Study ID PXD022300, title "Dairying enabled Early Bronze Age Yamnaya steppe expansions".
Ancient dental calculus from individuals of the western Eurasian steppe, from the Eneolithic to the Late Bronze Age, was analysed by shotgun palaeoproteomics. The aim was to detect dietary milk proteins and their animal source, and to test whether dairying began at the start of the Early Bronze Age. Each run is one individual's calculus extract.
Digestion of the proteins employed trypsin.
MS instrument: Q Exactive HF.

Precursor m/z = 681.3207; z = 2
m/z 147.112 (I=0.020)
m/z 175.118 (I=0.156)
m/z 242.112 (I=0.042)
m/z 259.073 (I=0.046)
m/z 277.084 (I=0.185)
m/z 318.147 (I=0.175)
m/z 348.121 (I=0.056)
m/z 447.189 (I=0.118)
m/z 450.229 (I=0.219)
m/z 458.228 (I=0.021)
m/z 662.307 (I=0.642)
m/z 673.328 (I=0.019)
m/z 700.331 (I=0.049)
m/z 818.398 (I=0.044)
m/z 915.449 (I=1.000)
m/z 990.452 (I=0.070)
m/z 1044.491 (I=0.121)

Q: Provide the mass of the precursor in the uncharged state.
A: The neutral mass is 1360.627 Da, from (m/z − 1.00728) × 2.

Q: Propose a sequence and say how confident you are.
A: VAM[+15.9949]EPGVPDTSSR (confidence 99%)

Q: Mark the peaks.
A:
y1 175.118
int M[+15.9949]E-H2O 259.073
int M[+15.9949]E 277.084
b3 318.147
int AM[+15.9949]E 348.121
b4 447.189
y4 450.229
y9++ 458.228
y6 662.307
b7 700.331
y8 818.398
y9 915.449
y10 1044.491